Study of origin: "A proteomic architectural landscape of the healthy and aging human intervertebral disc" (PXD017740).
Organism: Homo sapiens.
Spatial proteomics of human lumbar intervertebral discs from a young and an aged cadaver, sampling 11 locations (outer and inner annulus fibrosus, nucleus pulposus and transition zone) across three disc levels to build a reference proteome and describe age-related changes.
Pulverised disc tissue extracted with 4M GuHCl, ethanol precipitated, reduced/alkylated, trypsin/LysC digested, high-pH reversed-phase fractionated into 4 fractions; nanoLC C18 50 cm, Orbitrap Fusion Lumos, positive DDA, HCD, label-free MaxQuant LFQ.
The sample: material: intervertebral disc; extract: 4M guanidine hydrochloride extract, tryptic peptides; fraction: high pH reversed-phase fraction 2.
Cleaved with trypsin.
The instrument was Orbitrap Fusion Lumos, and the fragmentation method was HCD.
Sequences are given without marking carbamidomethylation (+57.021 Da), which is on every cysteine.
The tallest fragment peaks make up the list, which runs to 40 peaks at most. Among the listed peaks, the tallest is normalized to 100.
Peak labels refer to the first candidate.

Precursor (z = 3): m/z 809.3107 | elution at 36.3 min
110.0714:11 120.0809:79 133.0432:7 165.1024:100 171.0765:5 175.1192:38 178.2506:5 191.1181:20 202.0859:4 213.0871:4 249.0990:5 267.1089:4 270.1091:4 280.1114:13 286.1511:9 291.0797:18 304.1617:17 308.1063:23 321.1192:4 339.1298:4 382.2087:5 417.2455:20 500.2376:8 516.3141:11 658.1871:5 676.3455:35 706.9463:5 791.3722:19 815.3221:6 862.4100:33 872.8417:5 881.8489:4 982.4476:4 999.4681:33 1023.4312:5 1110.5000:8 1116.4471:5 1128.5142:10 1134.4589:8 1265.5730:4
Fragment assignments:
110.0714	imm(H)
120.0809	imm(F)
133.0432	imm(C(cam))
175.1192	y(1)
213.0871	PD internal
249.0990	HE-H2O internal
267.1089	HE internal
270.1091	PDG internal
280.1114	a(2)
286.1511	y(2)-H2O
304.1617	y(2)
308.1063	b(2)
417.2455	y(3)
500.2376	y(8)++
516.3141	y(4)
676.3455	y(5)
706.9463	y(18)+++
791.3722	y(6)
862.4100	y(7)
872.8417	y(14)-H2O++
881.8489	y(14)++
982.4476	y(8)-NH3
999.4681	y(8)
1110.5000	y(9)-H2O
1128.5142	y(9)
1265.5730	y(10)
Candidate: FCPDGSPSECHEHADCVLER, carrying an aluminium ion in place of three protons (+23.958 Da) at an undetermined site
How sure: 90%
Protein match: Cartilage oligomeric matrix protein (COMP, P49747)
Observed mass: 2424.910 Da